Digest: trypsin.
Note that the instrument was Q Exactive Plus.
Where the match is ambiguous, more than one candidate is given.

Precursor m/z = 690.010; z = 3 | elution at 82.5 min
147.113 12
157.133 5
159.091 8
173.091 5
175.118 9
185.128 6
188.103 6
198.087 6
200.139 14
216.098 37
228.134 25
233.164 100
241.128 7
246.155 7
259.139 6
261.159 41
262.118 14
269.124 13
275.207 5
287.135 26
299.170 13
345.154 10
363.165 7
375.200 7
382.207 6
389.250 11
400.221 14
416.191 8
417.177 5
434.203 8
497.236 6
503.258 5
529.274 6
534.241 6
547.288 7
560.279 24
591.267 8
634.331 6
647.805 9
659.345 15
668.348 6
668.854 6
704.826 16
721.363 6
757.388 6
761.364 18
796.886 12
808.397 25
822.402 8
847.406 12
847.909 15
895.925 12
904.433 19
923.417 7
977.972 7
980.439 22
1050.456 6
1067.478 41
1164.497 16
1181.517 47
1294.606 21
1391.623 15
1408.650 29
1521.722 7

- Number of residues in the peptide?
  Residue count: 19.

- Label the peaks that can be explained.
  * 147.113 = y1+
* 275.207 = y2+
* 389.250 = y3+
* 634.331 = y5+
* 721.363 = y6+
* 808.397 = y7+
* 923.417 = y8+
* 980.439 = y9+
* 1067.478 = y10+
* 534.241 = y10++
* 1181.517 = y11+
* 591.267 = y11++
* 1294.606 = y12+
* 647.805 = y12++
* 1408.650 = y13+
* 704.826 = y13++
* 1521.722 = y14+
* 761.364 = y14++
* 796.886 = y15++
* 847.406 = y16++
* 904.433 = y17++
* 977.972 = y18++
* 261.159 = b2+
* 375.200 = b3+
* 547.288 = b5+
* 503.258 = y4-NH3+
* 1050.456 = y10-NH3+
* 1164.497 = y11-NH3+
* 1391.623 = y13-NH3+
* 895.925 = y17-NH3++
* 529.274 = b5-H2O+
* 757.388 = b7-NH3+
* 233.164 = a2+
* 157.133 = int. AI-CO
* 173.091 = int. TA
* 185.128 = int. AI
* 188.103 = int. NT-CO
* 198.087 = int. NT-H2O
* 200.139 = int. IN-CO
* 216.098 = int. NT
* 228.134 = int. IN
* 262.118 = int. FN
* 269.124 = int. NTA-H2O
* 287.135 = int. NTA
* 299.170 = int. AIN
* 345.154 = int. FNT-H2O
* 363.165 = int. FNT
* 400.221 = int. NTAI
* 434.203 = int. FNTA
* 847.909 = y16++ M+1

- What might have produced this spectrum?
  IFNTAINLNSGDSSNMNKK - near certain

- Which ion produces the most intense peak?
  The m/z 233.164 peak is a2+, meaning the first 2 residues (IF), charge 1+, minus CO.

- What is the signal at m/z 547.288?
  The peak at m/z 547.288 comes from b5+, that is, the first 5 residues (IFNTA), charge 1+.